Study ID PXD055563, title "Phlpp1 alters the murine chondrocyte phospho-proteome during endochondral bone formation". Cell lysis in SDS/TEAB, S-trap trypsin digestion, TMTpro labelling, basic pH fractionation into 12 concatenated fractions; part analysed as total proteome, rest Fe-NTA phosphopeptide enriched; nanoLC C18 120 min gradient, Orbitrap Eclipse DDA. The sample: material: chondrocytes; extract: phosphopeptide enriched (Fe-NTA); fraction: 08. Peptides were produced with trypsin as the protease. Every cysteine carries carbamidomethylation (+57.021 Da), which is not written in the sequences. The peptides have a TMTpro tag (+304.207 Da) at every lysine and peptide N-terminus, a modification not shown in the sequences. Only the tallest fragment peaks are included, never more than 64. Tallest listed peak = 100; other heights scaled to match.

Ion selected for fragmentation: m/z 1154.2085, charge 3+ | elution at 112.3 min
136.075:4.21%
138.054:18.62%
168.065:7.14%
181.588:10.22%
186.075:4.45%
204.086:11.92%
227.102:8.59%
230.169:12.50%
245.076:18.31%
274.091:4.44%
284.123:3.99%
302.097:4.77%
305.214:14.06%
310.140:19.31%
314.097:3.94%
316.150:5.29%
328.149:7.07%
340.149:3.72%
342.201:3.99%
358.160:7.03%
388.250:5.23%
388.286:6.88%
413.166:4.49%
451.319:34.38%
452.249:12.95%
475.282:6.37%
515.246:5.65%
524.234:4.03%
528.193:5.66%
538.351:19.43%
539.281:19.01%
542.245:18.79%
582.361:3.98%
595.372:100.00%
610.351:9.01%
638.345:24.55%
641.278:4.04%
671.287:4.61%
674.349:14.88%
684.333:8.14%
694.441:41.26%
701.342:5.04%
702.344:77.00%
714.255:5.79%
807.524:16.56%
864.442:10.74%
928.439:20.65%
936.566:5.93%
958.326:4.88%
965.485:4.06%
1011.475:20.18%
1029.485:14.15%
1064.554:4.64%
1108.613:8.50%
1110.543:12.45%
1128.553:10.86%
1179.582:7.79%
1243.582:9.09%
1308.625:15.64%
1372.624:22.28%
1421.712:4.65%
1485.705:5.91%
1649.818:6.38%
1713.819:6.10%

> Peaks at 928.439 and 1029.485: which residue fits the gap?
Measured gap 101.046 versus residue mass 101.048: a match to threonine (T).

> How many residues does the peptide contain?
Number of residues: 25.

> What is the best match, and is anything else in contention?
M[Oxidation]SYPETVDEILDVS[Phospho]EDEGDELVGSK
Conf.: near certain, 99%

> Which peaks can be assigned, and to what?
Imm-Y (136.075), internal-PE (227.102), internal-DE (245.076), internal-DEG (302.097), whole tag (305.214), internal-PET-H2O (310.140), internal-TVD (316.150), internal-PET (328.149), internal-DEI-H2O (340.149), internal-ILD (342.201), internal-DEI (358.160), y1 (451.319), b1 (452.249), b2-CH4SO (475.282), y2 (538.351), b2 (539.281), internal-PETVD (542.245), y3 (595.372), b3-CH4SO (638.345), internal-PETVDE (671.287), a3 (674.349), b3-H2O (684.333), y4 (694.441), b3 (702.344), y5 (807.524), b5-CH4SO (864.442), b5 (928.439), y6 (936.566), b6-CH4SO (965.485), b6-H2O (1011.475), b6 (1029.485), b7-CH4SO (1064.554), y8 (1108.613), b7-H2O (1110.543), b7 (1128.553), b8-CH4SO (1179.582), b8 (1243.582), b9-CH4SO (1308.625), b9 (1372.624), b10-CH4SO (1421.712), b10 (1485.705), y13-H3PO4 (1649.818), b12 (1713.819)

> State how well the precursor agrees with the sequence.
Calculation gives m/z 1154.2081, hence an error of +0.3 ppm.

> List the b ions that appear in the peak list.
b1, b2, b3, b5, b6, b7, b8, b9, b10 and b12.

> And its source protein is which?
Ankyrin-1 (Ank1, Q02357), residues 800 to 824.